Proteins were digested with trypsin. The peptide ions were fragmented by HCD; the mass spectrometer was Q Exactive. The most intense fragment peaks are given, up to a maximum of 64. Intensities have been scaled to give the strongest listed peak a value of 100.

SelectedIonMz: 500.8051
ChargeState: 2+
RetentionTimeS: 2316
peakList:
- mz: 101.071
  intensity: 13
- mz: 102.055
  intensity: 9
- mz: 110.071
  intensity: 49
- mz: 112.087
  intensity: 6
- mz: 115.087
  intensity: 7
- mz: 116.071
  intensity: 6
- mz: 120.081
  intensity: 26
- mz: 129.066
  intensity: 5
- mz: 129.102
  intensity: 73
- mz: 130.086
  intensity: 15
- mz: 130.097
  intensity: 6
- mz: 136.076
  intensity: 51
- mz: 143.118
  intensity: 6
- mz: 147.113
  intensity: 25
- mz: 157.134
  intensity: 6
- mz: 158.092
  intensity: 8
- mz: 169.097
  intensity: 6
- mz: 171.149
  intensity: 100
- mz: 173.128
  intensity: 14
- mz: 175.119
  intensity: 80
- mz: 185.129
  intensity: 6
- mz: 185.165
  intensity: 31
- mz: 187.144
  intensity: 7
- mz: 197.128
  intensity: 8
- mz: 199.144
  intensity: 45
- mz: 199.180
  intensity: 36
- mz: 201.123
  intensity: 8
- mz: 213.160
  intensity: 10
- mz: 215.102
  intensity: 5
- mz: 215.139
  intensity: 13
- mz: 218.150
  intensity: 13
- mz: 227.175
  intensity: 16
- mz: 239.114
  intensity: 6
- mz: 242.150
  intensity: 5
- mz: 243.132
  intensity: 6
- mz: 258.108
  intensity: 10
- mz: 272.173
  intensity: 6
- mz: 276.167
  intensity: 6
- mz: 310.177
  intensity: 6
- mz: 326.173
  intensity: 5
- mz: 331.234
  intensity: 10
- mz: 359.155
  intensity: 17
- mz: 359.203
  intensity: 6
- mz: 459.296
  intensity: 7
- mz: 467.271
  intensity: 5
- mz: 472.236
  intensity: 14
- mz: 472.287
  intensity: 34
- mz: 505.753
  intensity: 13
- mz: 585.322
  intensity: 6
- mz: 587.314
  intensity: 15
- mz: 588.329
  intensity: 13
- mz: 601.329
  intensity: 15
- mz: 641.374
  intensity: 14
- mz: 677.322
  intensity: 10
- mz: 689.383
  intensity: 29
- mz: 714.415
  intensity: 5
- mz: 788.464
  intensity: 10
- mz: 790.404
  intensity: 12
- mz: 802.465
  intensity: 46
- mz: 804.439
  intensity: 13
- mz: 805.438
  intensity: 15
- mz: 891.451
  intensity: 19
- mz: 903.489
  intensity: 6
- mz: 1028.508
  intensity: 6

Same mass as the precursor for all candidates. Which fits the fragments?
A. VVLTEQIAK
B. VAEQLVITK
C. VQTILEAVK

Choice A (VVLTEQIAK).

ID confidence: 99%
Fragment matches: 171.149 a2, 129.102 y1-H2O, 802.465 y7, 199.144 b2, 689.383 y6, 147.113 y1, 359.155 internal TEQ, 130.086 y1-NH3, 472.236 internal LTEQ, 101.071 immonium Q, 588.329 y5, 218.150 y2, 331.234 y3, 102.055 immonium E, 201.123 y2-NH3, 459.296 y4